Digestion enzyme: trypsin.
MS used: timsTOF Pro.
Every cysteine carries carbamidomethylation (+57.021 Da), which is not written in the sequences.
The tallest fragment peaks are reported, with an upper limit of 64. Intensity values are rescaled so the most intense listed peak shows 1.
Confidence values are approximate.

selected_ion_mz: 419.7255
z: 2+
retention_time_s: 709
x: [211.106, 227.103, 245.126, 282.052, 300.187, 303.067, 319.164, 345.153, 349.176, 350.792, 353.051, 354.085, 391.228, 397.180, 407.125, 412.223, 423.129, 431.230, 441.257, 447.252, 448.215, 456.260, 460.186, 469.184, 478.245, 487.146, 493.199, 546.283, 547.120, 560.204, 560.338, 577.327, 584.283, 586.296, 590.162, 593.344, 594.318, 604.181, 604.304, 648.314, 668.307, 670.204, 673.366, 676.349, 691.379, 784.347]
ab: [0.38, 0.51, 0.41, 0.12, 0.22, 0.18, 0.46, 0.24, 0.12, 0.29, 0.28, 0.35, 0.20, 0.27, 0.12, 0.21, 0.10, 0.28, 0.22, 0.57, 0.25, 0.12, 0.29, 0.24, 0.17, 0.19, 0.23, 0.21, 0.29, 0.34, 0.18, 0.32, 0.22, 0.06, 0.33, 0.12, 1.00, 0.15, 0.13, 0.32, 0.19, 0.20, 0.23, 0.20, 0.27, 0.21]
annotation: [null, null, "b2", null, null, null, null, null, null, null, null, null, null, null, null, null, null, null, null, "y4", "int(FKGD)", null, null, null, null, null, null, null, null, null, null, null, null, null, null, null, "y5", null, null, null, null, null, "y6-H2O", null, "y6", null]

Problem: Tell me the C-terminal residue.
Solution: Lysine, i.e. K.

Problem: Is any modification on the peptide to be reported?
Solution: No.

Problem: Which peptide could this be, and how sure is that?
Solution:
  FPFKGDK - 95%

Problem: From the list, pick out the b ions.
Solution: b2.